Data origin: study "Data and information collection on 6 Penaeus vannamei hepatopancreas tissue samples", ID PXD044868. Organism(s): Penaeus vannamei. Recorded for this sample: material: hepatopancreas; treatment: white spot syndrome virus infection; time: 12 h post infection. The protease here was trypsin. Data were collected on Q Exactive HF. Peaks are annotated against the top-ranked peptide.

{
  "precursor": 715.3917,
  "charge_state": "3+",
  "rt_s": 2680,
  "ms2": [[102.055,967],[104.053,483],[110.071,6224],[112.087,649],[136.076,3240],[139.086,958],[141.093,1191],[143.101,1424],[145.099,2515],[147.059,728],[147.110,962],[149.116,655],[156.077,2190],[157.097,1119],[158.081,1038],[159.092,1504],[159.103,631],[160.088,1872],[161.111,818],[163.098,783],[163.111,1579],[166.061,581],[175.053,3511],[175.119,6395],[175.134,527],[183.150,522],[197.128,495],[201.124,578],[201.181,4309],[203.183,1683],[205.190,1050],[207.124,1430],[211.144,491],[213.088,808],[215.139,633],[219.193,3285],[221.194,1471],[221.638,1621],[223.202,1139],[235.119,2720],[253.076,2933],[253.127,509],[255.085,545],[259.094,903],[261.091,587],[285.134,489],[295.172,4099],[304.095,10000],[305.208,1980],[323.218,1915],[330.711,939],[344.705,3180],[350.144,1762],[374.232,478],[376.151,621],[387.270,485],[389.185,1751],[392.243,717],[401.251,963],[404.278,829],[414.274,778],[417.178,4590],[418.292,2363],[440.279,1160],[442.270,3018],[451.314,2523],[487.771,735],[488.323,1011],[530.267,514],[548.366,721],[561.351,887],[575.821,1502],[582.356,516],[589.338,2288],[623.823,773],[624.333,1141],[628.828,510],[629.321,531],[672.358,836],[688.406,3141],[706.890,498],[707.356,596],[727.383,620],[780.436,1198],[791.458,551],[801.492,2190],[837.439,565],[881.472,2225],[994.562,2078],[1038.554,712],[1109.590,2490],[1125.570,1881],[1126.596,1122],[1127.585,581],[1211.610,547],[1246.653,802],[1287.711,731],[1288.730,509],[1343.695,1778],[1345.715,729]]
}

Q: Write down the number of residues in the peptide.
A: 15 residues long.

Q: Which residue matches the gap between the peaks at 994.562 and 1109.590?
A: The step is 115.028; aspartate (D) has residue mass 115.027 and matches it.

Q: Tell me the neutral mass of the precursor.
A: 2143.153 Da, the result of (m/z minus 1.00728) times 3.

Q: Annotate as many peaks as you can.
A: {"175.119": "y1", "387.270": "y3", "780.436": "y6", "881.472": "y7", "994.562": "y8", "1109.590": "y9", "1246.653": "y10", "623.823": "y10++", "1343.695": "y11", "672.358": "y11++", "442.270": "b1", "221.638": "b1++", "589.338": "b2", "295.172": "b2++", "688.406": "b3", "344.705": "b3++", "801.492": "b4", "401.251": "b4++", "575.821": "b7++", "392.243": "b4-H2O++", "414.274": "a1", "561.351": "a2", "350.144": "PHD internal", "102.055": "imm. E", "110.071": "imm. H", "112.087": "imm. R-NH3", "136.076": "imm. Y"}

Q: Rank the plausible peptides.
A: (+304.21)-HFVLPHDITTEYLVR
Est. probability: 0.90